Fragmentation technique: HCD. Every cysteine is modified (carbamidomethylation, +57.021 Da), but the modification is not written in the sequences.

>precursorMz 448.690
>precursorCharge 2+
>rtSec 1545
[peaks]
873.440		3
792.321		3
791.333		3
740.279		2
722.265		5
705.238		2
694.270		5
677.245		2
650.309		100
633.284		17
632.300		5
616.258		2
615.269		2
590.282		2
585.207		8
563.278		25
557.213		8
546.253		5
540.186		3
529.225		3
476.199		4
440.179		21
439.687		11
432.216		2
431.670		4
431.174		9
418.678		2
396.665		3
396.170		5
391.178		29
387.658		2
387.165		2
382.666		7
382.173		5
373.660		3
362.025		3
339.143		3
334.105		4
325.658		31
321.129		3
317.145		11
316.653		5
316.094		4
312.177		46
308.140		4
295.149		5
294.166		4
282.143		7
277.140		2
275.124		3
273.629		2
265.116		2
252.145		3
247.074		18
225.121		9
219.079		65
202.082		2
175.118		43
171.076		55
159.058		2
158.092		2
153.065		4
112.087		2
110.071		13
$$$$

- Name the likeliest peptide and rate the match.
  N(deam)MSNHHR (confidence 0.98)

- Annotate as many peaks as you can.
  * 650.309 = y5
* 219.079 = a2
* 312.177 = y2
* 175.118 = y1
* 325.658 = y5^2+
* 391.178 = y6^2+
* 563.278 = y4
* 440.179 = p-NH3^2+
* 247.074 = b2
* 633.284 = y5-NH3
* 110.071 = Imm-H
* 439.687 = p-H2O^2+
* 317.145 = y5-NH3^2+
* 585.207 = b5
* 557.213 = a5
* 382.666 = y6-NH3^2+
* 282.143 = y4^2+
* 632.300 = y5-H2O
* 316.653 = y5-H2O^2+
* 546.253 = y4-NH3
* 295.149 = y2-NH3
* 382.173 = y6-H2O^2+
* 722.265 = b6
* 694.270 = a6
* 334.105 = b3
* 294.166 = y2-H2O
* 316.094 = b3-H2O
* 476.199 = internal-SNHH
* 339.143 = internal-SNH
* 321.129 = internal-SNH-H2O
* 275.124 = internal-HH
* 112.087 = Imm-R-NH3
* 158.092 = y1-NH3
* 273.629 = y4-NH3^2+
* 705.238 = b6-NH3
* 202.082 = internal-SN

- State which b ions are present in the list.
  b2, b3, b5 and b6.